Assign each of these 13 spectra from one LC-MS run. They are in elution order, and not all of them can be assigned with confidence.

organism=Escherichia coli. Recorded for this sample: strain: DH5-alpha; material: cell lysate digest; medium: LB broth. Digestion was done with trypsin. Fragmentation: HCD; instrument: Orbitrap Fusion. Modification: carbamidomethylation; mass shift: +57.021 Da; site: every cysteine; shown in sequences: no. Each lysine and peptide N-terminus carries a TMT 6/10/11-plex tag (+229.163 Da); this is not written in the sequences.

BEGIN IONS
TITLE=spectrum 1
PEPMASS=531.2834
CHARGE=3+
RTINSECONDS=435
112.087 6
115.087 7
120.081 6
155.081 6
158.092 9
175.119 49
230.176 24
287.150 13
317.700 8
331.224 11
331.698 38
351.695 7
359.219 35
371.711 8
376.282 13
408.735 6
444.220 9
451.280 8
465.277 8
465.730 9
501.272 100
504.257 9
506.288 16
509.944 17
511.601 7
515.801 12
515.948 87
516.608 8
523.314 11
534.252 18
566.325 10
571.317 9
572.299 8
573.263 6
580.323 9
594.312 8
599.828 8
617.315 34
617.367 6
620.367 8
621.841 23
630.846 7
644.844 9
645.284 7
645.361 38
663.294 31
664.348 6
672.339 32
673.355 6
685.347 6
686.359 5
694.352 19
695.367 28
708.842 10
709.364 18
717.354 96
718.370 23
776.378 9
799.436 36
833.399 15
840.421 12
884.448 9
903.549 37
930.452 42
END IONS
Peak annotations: 175.119 y1 +R, 534.252 y4 +TT(+27.99)E, 663.294 y5 +E, 776.378 y6 +I, 833.399 y7 +G, 930.452 y8 +P, 465.730 y8^2, 617.315 y10^2 +FR, 359.219 b1 +E, 506.288 b2 +F, 331.698 b3^2 +R, 408.735 b5^2 +PG, 465.277 b6^2 +I, 580.323 b8^2 +ET, 644.844 b9^2 +T(+27.99), 709.364 b10^2 +E, 158.092 y1-NH3, 645.284 y5-H2O, 645.361 b3-NH3, 371.711 b4-NH3^2, 799.436 b5-NH3, 571.317 b8-H2O^2, 331.224 a1, 112.087 imm. R-NH3, 120.081 imm. F
Peptide: EFRPGIETT(+27.99)ER (0.55); else EFRPGIET(+27.99)TER (0.30)
Protein match: Glycerol kinase (glpK, P0A6F4)
Protein positions: 470-480
Species: Escherichia coli

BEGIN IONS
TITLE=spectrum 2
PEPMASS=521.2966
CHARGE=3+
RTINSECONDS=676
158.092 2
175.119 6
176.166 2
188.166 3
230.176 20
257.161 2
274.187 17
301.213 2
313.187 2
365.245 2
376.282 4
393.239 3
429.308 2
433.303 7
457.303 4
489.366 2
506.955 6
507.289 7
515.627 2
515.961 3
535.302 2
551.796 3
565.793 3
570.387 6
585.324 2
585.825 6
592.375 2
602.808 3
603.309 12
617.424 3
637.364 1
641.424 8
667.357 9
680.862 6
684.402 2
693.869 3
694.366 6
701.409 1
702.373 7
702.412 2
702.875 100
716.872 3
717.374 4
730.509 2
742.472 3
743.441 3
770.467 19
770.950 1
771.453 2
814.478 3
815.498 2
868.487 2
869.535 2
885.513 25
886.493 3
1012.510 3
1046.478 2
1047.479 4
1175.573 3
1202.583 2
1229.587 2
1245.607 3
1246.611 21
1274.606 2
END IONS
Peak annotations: none
Peptide: no reliable match

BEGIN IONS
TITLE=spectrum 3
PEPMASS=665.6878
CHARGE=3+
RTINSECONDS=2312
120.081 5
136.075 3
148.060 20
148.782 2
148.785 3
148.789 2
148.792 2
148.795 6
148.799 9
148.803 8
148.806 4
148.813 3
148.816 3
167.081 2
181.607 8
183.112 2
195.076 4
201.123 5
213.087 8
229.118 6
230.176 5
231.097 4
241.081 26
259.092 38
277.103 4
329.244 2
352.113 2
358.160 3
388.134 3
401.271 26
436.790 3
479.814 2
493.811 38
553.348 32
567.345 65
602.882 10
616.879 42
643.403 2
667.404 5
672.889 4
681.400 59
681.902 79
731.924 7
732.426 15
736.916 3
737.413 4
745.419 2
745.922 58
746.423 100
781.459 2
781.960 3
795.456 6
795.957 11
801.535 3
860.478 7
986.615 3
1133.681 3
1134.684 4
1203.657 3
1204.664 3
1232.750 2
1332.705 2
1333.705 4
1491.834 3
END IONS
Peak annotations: 148.060 y1 +E, 277.103 y2 +E, 329.244 b1 +V, 801.535 b3 +KD, 401.271 b3^2, 436.790 b4^2 +A, 986.615 b5 +N, 493.811 b5^2, 1133.681 b6 +F, 567.345 b6^2, 1232.750 b7 +V, 616.879 b7^2, 681.400 b8^2 +E, 745.922 b9^2 +E, 795.456 b10^2 +V, 259.092 y2-H2O, 388.134 y3-H2O, 672.889 b8-NH3^2, 736.916 b9-H2O^2, 737.413 b9-NH3^2, 120.081 imm. F, 681.902 b8^2 13C, 746.423 b9^2 13C, 795.957 b10^2 13C, 1134.684 b6 13C
Peptide: VKDANFVEEVEEE (0.99)
Modifications: only the fixed ones
Calculated monoisotopic mass: 1994.0250 Da
Mass error: +8.3 ppm
Protein match: Ribosome-associated factor Y (yfiA, P0AD51)
Protein positions: 101-113
Species: Escherichia coli

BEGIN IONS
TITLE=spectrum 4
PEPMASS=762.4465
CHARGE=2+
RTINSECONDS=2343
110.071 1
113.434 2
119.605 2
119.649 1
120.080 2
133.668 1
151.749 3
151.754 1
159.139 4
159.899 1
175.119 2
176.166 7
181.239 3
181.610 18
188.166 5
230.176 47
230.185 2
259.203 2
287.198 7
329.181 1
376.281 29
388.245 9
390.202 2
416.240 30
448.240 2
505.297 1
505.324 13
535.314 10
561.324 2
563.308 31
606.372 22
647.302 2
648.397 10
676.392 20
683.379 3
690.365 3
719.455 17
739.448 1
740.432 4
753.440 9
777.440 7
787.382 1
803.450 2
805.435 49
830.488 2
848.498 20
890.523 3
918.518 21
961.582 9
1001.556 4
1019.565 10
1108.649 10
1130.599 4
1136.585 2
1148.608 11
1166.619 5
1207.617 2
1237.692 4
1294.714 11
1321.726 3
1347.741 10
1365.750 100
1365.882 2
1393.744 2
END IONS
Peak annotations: 376.281 y1 +K, 505.324 y2 +E, 606.372 y3 +T, 719.455 y4 +I, 848.498 y5 +E, 961.582 y6 +I, 1108.649 y7 +F, 1237.692 y8 +E, 287.198 b1 +G, 416.240 b2 +E, 563.308 b3 +F, 676.392 b4 +I, 805.435 b5 +E, 918.518 b6 +I, 1019.565 b7 +T, 1148.608 b8 +E, 830.488 y5-H2O, 1001.556 b7-H2O, 1130.599 b8-H2O, 259.203 a1, 388.245 a2, 535.314 a3, 648.397 a4, 777.440 a5, 890.523 a6, 753.440 prec-H2O^2, 390.202 internal-EFI, 120.080 imm. F
Peptide: GEFIEITEK (0.99)
Modifications: only the fixed ones
Calculated monoisotopic mass: 1522.8649 Da
Mass error: +8.9 ppm
Protein match: Alkyl hydroperoxide reductase C (ahpC, P0AE10)
Protein positions: 19-27
Species: Escherichia coli

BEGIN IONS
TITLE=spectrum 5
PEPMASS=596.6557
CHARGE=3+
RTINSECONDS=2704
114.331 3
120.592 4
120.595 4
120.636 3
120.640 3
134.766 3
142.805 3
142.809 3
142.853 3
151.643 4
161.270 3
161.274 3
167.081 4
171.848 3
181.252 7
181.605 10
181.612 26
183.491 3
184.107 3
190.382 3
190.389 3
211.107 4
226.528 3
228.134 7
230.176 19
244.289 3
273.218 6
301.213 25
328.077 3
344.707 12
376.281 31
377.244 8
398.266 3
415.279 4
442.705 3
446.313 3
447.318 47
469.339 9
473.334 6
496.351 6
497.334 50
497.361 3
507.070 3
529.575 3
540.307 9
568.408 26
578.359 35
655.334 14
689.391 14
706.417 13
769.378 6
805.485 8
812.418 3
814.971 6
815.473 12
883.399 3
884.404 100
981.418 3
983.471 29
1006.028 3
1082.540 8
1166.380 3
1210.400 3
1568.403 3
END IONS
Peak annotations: 376.281 y1 +K, 447.318 y2 +A, 578.359 y3 +M, 706.417 y4 +Q, 805.485 y5 +V, 377.244 b1 +F, 540.307 b2 +Y, 655.334 b3 +D, 769.378 b4 +N, 884.404 b5 +D, 983.471 b6 +V, 1082.540 b7 +V, 689.391 y4-NH3, 228.134 internal-VQ
Peptide: FYDNDVVQMAK (0.99)
Modifications: only the fixed ones
Calculated monoisotopic mass: 1786.9330 Da
Mass error: +6.9 ppm
Protein match: Glucose-1-phosphate thymidylyltransferase 1 (rfbA, P37744)
Protein positions: 178-188
Species: Escherichia coli

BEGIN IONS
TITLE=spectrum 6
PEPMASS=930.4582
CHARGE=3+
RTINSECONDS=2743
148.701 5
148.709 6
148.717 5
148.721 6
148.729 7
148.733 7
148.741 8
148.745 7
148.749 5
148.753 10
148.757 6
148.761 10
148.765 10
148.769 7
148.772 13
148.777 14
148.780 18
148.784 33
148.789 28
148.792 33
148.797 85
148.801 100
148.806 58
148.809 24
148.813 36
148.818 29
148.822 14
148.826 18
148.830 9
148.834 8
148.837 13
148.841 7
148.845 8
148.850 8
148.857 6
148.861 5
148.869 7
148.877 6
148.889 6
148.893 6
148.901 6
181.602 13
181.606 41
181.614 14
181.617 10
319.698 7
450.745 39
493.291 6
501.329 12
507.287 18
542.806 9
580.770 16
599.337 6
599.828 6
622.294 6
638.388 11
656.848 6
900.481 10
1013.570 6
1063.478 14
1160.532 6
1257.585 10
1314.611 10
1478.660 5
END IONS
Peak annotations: 622.294 y5, 1063.478 y10, 1160.532 y11 +P, 580.770 y11^2, 1257.585 y12 +P, 1314.611 y13 +G, 501.329 b3 +GIT, 638.388 b4 +H, 319.698 b4^2, 900.481 b6 +FD, 450.745 b6^2, 1013.570 b7 +L, 507.287 b7^2, 542.806 b8^2 +A, 599.828 b9^2 +N, 656.848 b10^2 +N
Peptide: GITHFDLANNYGPPPGSAEENFGR (0.99)
Modifications: only the fixed ones
Calculated monoisotopic mass: 2788.3408 Da
Mass error: +4.3 ppm
Protein match: L-glyceraldehyde 3-phosphate reductase (gpr, Q8X529)
Protein positions: 56-79
Species: Escherichia coli

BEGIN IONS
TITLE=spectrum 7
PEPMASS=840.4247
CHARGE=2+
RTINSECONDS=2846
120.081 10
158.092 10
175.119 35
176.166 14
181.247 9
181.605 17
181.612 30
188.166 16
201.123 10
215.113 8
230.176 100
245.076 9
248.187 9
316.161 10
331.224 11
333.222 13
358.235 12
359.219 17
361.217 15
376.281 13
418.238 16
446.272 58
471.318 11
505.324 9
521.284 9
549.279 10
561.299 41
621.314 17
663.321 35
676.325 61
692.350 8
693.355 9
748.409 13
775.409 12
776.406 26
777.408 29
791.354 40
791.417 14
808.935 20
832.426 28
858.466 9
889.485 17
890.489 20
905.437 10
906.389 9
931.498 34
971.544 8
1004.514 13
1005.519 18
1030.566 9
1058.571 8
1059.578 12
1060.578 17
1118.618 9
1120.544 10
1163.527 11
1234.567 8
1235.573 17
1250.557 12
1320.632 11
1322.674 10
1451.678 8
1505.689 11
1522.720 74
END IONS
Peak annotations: 175.119 y1 +R, 446.272 y4 +ITG, 561.299 y5 +D, 676.325 y6 +D, 791.354 y7 +N(+0.98), 361.217 b1 +M, 418.238 b2 +G, 549.279 b3 +M, 663.321 b4 +N, 776.406 b5 +I, 889.485 b6 +I, 1004.514 b7 +N(+0.98), 1234.567 b9 +DD, 1505.689 b12 +ITG, 158.092 y1-NH3, 215.113 y2-NH3, 316.161 y3-NH3, 333.222 a1, 521.284 a3, 748.409 a5
Peptide: MGMNIIN(+0.98)DDITGR (0.99)
Modifications: deamidation on N7
Calculated monoisotopic mass: 1678.8221 Da
Mass error: +7.6 ppm
Protein match: Protein/nucleic acid deglycase HchA (hchA, Q8XB78)
Protein positions: 238-250
Species: Escherichia coli

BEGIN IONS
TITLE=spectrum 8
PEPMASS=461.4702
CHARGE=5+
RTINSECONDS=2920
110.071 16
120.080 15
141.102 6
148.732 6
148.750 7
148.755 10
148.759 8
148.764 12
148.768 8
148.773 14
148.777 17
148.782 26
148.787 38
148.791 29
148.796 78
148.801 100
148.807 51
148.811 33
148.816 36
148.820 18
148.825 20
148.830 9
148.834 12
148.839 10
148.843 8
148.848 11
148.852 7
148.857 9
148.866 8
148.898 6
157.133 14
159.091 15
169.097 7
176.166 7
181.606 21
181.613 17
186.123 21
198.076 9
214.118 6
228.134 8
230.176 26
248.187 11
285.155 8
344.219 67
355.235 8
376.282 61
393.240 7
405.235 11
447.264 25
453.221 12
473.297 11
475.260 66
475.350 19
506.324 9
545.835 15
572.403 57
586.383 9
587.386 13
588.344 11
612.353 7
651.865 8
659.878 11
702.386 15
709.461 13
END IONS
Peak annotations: 376.282 y1 +K, 475.350 y2 +V, 572.403 y3 +P, 709.461 y4 +H, 355.235 y4^2, 545.835 y8^2, 659.878 y10^2 +NN, 344.219 b1 +N, 475.260 b2 +M, 588.344 b3 +I, 702.386 b4 +N, 447.264 a2, 110.071 imm. H
Peptide: NMINVALNNGT(-18.01)LQHPVK (0.85)
Modifications: dehydration on T11
Calculated monoisotopic mass: 2302.2986 Da
Mass error: +7.0 ppm
Protein match: Small ribosomal subunit protein uS5 (rpsE, P0A7W3)
Protein positions: 70-86
Species: Escherichia coli

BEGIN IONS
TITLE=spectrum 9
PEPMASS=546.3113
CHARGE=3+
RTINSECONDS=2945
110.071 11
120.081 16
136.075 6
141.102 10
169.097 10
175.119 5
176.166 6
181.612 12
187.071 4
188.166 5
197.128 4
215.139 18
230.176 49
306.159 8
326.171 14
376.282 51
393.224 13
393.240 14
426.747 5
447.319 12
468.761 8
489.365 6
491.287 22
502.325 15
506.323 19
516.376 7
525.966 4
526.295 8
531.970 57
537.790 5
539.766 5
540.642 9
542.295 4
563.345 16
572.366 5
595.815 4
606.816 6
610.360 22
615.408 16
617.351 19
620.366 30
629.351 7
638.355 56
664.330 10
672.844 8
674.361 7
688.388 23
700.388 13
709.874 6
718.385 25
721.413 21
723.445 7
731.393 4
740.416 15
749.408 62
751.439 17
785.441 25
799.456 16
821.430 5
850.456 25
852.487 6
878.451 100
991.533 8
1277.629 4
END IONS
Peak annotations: 376.282 y1 +K, 502.325 y3 +GS(-18.01), 617.351 y4 +D, 688.388 y5 +A, 785.441 y6 +P, 393.224 y6^2, 491.287 b3 +GFG, 638.355 b4 +F, 751.439 b5 +I, 852.487 b6 +T, 610.360 a4, 723.445 a5, 540.642 prec-NH3^3, 120.081 imm. F
Peptide: GFGFITPADGS(-18.01)K (0.80); else GFGFITPAD(-18.01)GSK (0.05)
Protein match: Cold shock-like protein CspC (cspC, P0A9Y8)
Protein positions: 16-27
Species: Escherichia coli

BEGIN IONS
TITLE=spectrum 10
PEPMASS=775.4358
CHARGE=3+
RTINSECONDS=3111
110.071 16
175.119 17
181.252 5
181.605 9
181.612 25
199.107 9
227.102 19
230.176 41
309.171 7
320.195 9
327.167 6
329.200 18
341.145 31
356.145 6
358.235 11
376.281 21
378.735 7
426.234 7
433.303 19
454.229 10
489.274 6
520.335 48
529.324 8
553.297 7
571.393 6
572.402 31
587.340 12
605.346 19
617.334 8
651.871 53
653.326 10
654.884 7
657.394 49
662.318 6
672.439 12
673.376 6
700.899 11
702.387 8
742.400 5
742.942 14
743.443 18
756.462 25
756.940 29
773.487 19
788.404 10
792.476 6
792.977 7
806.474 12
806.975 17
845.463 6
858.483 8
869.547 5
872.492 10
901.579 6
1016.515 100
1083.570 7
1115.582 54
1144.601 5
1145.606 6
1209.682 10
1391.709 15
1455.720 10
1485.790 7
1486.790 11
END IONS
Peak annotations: 376.281 y1 +K, 433.303 y2 +G, 520.335 y3 +S, 657.394 y4 +H, 329.200 y4^2, 756.462 y5 +V, 378.735 y5^2, 869.547 y6 +I, 1209.682 y9 +PEN, 605.346 y9^2, 654.884 y10^2 +V, 529.324 b3 +GIE, 673.376 b5 +GS, 788.404 b6 +S(+27.99), 1016.515 b8 +LD, 1115.582 b9 +V, 1455.720 b12 +PEN, 320.195 y4-H2O^2, 199.107 internal-PE-CO, 227.102 internal-PE, 341.145 internal-PEN, 110.071 imm. H
Peptide: GIEGSS(+27.99)LDVPENIVHSGK (0.85)
Modifications: formylation on S6
Calculated monoisotopic mass: 2323.2425 Da
Mass error: +18.5 ppm
Protein match: Nucleotide-binding protein YajQ (yajQ, P0A8E9)
Protein positions: 73-90
Species: Escherichia coli

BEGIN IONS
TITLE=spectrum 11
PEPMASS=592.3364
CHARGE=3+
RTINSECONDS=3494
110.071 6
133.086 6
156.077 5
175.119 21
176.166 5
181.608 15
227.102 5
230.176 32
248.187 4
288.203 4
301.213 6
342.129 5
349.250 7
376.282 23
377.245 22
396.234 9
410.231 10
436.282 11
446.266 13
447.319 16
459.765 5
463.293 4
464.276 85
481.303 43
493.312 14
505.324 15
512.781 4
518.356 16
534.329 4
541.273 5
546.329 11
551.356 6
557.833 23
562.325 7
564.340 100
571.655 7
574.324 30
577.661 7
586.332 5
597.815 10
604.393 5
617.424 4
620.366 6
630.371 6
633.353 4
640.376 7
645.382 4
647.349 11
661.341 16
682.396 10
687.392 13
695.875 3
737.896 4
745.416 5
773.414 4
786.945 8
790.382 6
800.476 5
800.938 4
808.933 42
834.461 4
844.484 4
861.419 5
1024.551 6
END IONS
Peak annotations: none
Peptide: unassigned

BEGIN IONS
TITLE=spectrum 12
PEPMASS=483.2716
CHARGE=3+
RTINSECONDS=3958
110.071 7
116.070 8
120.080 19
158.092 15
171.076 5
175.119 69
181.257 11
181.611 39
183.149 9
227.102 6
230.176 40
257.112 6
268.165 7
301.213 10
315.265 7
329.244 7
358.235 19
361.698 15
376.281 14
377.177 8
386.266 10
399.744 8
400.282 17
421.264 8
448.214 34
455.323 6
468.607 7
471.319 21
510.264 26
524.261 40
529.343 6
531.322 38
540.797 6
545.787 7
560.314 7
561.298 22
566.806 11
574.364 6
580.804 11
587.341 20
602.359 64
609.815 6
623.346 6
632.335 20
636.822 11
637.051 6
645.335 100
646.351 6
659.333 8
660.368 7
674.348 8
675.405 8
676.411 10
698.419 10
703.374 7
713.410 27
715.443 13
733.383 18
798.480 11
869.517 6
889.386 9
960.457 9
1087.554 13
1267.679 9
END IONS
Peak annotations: 175.119 y1 +R, 623.346 y5, 545.787 y9^2, 358.235 b1 +Q, 471.319 b2 +L, 158.092 y1-NH3, 703.374 y6-NH3, 960.457 y8-NH3
Peptide: QLPCPAELLR plus a sodium ion in place of a proton (+21.982 Da), site not determined (0.40)

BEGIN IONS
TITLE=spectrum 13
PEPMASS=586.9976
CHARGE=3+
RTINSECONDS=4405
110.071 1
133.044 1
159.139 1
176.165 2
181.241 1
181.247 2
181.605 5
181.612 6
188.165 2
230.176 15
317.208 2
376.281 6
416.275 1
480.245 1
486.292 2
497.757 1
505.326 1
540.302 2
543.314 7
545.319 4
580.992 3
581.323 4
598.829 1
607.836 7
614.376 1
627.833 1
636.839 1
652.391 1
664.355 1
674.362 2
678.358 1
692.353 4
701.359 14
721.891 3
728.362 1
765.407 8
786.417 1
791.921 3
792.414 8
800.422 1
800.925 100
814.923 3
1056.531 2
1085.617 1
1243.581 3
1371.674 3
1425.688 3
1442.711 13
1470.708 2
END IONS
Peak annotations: none
Peptide: unidentified